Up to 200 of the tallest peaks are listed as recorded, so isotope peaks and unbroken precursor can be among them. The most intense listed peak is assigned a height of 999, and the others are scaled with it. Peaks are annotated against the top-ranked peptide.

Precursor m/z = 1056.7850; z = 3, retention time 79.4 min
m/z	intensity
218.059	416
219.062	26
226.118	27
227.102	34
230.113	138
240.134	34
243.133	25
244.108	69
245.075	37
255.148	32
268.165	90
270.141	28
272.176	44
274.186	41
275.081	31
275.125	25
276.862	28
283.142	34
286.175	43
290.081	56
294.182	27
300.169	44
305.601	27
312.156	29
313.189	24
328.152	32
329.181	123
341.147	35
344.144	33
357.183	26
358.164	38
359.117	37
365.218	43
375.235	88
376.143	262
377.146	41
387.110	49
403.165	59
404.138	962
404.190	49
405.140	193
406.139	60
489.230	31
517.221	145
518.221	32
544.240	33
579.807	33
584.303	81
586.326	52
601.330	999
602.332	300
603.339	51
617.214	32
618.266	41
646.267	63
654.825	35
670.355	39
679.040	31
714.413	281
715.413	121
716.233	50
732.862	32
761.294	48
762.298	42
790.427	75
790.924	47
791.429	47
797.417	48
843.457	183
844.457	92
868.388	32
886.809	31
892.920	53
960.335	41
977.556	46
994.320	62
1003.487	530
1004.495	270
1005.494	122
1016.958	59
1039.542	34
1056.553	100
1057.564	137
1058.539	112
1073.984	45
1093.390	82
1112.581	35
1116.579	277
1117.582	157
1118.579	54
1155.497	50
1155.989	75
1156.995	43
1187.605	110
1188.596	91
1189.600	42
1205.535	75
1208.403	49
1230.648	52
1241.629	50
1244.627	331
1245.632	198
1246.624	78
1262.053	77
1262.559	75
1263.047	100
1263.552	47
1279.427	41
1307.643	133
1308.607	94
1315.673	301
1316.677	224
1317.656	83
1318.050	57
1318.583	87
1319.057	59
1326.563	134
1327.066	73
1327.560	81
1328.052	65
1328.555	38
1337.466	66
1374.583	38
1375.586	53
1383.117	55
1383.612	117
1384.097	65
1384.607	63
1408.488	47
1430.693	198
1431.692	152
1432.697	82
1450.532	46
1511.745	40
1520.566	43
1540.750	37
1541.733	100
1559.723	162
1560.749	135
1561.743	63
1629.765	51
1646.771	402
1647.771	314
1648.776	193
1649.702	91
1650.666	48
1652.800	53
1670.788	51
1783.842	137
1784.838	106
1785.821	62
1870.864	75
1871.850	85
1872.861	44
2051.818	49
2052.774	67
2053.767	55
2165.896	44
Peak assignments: 274.186: y2, 375.235: y3, 601.330: y5, 714.413: y6, 843.457: y7, 1003.487: y8, 1116.579: y9, 1187.605: y10, 1244.627: y11, 1315.673: y12, 1430.693: y13, 1559.723: y14, 1646.771: y15, 1783.842: y16, 1870.864: y17, 1262.053: y22++, 1326.563: y23++, 1383.117: y24++, 218.059: b2, 404.138: b3, 517.221: b4, 646.267: b5, 761.294: b6, 2052.774: b18, 584.303: y5-NH3, 1541.733: y14-H2O, 1629.765: y15-NH3, 1318.050: y23-NH3++, 1374.583: y24-NH3++, 376.143: a3, 489.230: a4, 618.266: a5, 227.102: int PE, 243.133: int LE, 244.108: int GW, 245.075: int ED, 272.176: int WL-CO, 290.081: int C[Carbamidomethyl]E, 300.169: int WL, 313.189: int AGAI, 328.152: int PET, 344.144: int EDV, 403.165: int IC[Carbamidomethyl]E, 544.240: int WLED, 219.062: b2 13C, 377.146: a3 13C, 405.140: b3 13C, 518.221: b4 13C, 602.332: y5 13C, 603.339: y5 13C2, 715.413: y6 13C, 762.298: b6 13C, 844.457: y7 13C, 1004.495: y8 13C, 1005.494: y8 13C2, 1117.582: y9 13C, 1118.579: y9 13C2, 1245.632: y11 13C, 1246.624: y11 13C2, 1262.559: y22++ 13C, 1316.677: y12 13C, 1327.066: y23++ 13C, 1327.560: y23++ 13C2, 1328.052: y23++ 13C3, 1383.612: y24++ 13C, 1431.692: y13 13C, 1432.697: y13 13C2, 1647.771: y15 13C, 1648.776: y15 13C2, 1784.838: y16 13C, 2053.767: b18 13C
Candidates, best first:
1. C[Carbamidomethyl]GWLEDVYDC[Carbamidomethyl]SHSEDAGAIC[Carbamidomethyl]EIPETVR, 0.99
Chemical formula: C132H198N36O49S3 | Calculated monoisotopic mass: 3167.3271 Da | Precursor mass error: +1.9 ppm | Intensity explained: 69% | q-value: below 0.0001 | Order taken from the database: C1-G2, V7-C10, P23-E24, V26-R27

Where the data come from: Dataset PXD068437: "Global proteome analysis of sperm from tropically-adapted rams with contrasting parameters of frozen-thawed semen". Taxonomy: Ovis aries. Recorded for this sample: strain: hair sheep. The protein sample was treated with trypsin for digestion. Instrument = Q Exactive Plus.